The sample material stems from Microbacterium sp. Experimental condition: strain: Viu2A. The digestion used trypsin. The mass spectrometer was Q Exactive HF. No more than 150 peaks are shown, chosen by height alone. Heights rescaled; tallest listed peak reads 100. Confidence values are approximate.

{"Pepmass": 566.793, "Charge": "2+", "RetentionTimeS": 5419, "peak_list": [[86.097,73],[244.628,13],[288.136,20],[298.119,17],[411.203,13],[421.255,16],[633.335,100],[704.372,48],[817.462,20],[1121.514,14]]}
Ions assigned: immonium L/I = 86.097, a2 = 288.136, b2-H2O = 298.119, b3-H2O = 411.203, y3 = 421.255, y5 = 633.335, y6 = 704.372, y7 = 817.462
Match: EWLAPDFVR (confident)
Modified residues: none
Formula: C54H77N13O14
Explained intensity: 92%
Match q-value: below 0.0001
Neutral mass: 1131.571 Da
Order not fixed by the main ion series: E1-W2, P5-D6, F7-R9